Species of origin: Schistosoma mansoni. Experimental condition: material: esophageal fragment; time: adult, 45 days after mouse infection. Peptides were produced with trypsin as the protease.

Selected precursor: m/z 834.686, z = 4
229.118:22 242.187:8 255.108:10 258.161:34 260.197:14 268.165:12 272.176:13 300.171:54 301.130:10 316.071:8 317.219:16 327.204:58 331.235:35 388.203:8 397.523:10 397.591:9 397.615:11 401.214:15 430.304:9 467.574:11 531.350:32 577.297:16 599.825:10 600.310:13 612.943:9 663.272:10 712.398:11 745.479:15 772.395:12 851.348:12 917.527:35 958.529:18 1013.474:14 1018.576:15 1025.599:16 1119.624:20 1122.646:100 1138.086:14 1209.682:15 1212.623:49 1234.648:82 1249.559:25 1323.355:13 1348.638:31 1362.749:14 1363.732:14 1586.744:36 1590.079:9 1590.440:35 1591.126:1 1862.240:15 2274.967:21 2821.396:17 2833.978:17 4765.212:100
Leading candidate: NVIWVEDEKEGYVLADIKDTTGDTITVALK
How sure: 90%
Other candidates: none found
Modified residues: none
Molecular formula: C149H239N35O51
Theoretical neutral mass: 3334.7184 Da
Share of listed intensity explained: 27%
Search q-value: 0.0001
Observed mass: 3334.715 Da
Order taken from the database: N1-I3, W4-I17, G22-D23, T24-I25, L29-K30
Interpreted peaks: 260.197 = y2, 331.235 = y3, 430.304 = y4, 531.350 = y5, 745.479 = y7, 917.527 = y9, 1018.576 = y10, 1119.624 = y11, 1234.648 = y12, 1362.749 = y13, 327.204 = b3, 242.187 = y2-H2O